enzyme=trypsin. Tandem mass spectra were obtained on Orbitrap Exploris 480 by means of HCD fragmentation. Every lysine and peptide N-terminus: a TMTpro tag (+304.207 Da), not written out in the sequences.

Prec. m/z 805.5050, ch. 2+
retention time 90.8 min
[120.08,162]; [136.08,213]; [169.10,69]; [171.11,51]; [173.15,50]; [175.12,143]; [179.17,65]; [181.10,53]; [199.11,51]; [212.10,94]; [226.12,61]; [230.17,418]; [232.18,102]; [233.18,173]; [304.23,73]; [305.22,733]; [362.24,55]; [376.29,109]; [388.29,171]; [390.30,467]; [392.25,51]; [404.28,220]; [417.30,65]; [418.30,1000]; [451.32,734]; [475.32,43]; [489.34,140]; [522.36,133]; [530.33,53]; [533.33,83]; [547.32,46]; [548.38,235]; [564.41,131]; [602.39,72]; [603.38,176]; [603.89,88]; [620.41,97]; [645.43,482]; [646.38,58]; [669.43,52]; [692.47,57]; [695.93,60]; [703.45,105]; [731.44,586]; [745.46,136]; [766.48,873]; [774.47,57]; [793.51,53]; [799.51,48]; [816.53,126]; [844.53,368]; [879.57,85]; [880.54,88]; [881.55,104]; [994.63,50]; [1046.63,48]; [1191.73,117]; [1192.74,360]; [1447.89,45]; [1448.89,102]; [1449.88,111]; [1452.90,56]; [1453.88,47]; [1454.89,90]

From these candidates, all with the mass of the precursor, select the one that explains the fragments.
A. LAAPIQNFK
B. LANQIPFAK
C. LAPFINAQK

LANQIPFAK (B). Number of matched b and y ions: 3 for A, 10 for B and 3 for C.

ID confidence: 99%
Peaks accounted for: 120.08 F immonium | 305.22 intact tag | 390.30 a1 | 418.30 b1 | 451.32 y1 | 489.34 b2 | 522.36 y2 | 603.38 b3 | 669.43 y3 | 703.45 a4 | 731.44 b4 | 766.48 y4 | 816.53 a5 | 844.53 b5 | 879.57 y5